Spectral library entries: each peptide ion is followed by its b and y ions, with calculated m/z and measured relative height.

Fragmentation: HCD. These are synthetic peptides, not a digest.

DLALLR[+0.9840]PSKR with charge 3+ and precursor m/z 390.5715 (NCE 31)
(175.119 0.13) y1; (229.118 0.19) b2; (244.153 0.10) y4^2; (300.155 0.05) b3; (303.214 0.01) y2; (322.696 0.03) y5^2; (379.238 0.05) y6^2; (390.246 0.21) y3;
(435.780 0.03) y7^2; (471.298 0.03) y8^2; (487.299 1.00) y4; (644.384 0.09) y5; (757.468 0.09) y6

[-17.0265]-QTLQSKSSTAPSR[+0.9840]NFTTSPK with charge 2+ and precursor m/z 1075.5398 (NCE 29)
(244.166 0.55) y2; (326.171 0.13) b3; (331.198 0.32) y3; (432.245 0.26) y4; (454.230 0.29) b4; (533.293 0.23) y5; (541.262 0.35) b5; (680.361 0.12) y6;
(756.389 0.29) b7; (794.404 0.38) y7; (805.413 0.10) y15^2; (848.929 0.09) y16^2; (944.468 0.12) b9; (1015.505 0.24) b10; (1135.574 1.00) y10; (1206.611 0.41) y11;
(1307.659 0.11) y12; (1394.691 0.20) y13; (1481.723 0.28) y14

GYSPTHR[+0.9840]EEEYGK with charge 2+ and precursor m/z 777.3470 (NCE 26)
(147.113 0.11) y1; (204.134 0.32) y2; (221.092 0.17) b2; (308.124 0.14) b3; (367.198 0.33) y3; (496.240 0.12) y4; (506.225 0.03) b5; (524.738 0.08) y8^2;
(575.262 0.03) y9^2; (623.789 1.00) y10^2; (625.283 0.11) y5; (643.283 0.11) b6; (667.305 0.65) y11^2; (748.836 0.03) y12^2; (754.325 0.21) y6; (800.369 0.05) b7;
(911.411 0.08) y7; (929.411 0.06) b8; (1048.469 0.06) y8; (1058.454 0.05) b9; (1149.517 0.01) y9; (1187.496 0.12) b10; (1246.570 0.13) y10; (1350.560 0.09) b11;
(1407.581 0.07) b12

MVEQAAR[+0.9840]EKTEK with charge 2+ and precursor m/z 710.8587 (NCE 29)
(147.113 0.27) y1; (231.116 1.00) b2; (276.155 0.19) y2; (360.159 0.34) b3; (377.203 0.32) y3; (488.217 0.27) b4; (505.298 0.31) y4; (522.761 0.10) b9^2;
(531.283 0.22) y9^2; (559.254 0.27) b5; (595.804 0.82) y10^2; (630.292 0.16) b6; (634.341 0.47) y5; (645.338 0.28) y11^2; (791.426 0.23) y6; (862.463 0.56) y7;
(933.500 0.54) y8; (1044.514 0.27) b9; (1061.559 0.29) y9; (1190.601 0.51) y10; (1274.604 0.05) b11

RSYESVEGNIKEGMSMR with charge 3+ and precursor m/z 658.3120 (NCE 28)
(175.119 0.08) y1; (393.191 0.05) y3; (419.699 0.39) y7^2; (426.198 0.08) b7^2; (476.241 0.06) y8^2; (511.731 0.06) b9^2; (524.232 0.05) y4; (533.263 0.06) y9^2;
(561.773 0.51) y10^2; (568.273 0.05) b10^2; (581.253 0.49) y5; (623.278 0.07) b5; (696.841 0.27) b12^2; (710.296 1.00) y6; (722.347 0.27) b6; (725.352 0.06) b13^2;
(838.391 0.73) y7; (851.389 0.43) b7; (908.411 0.22) b8; (908.914 0.09) y16^2; (951.475 0.07) y8; (1022.454 0.72) b9; (1122.539 0.09) y10; (1135.538 0.47) b10

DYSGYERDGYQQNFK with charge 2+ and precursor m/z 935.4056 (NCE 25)
(147.113 0.09) y1; (279.098 0.02) b2; (294.181 0.11) y2; (366.130 0.02) b3; (408.224 0.11) y3; (536.283 0.09) y4; (578.281 0.02) y9^2; (664.341 0.02) y5;
(715.257 0.01) b6; (731.797 0.05) b12^2; (752.844 0.08) y12^2; (788.819 0.12) b13^2; (796.360 0.14) y13^2; (862.353 0.20) b14^2; (871.358 0.06) b7; (877.892 1.00) y14^2;
(884.426 0.21) y7; (986.385 0.21) b8; (999.453 0.02) y8; (1155.554 0.05) y9; (1206.470 0.08) b10; (1334.528 0.12) b11; (1462.587 0.08) b12; (1576.630 0.07) b13;
(1723.698 0.02) b14

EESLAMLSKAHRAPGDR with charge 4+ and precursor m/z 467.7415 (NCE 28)
(175.119 0.09) y1; (259.092 0.03) b2; (336.183 0.02) y6^2; (365.532 0.05) y10^3; (403.227 0.18) y11^3; (404.712 0.05) y7^2; (440.231 0.12) y8^2; (444.220 0.02) y4;
(446.907 0.35) y12^3; (470.586 1.00) y13^3; (504.278 0.10) y9^2; (508.281 0.21) y14^3; (515.257 0.01) y5; (537.291 0.36) y15^3; (547.794 0.46) y10^2; (604.336 0.50) y11^2;
(669.857 0.24) y12^2; (705.375 0.47) y13^2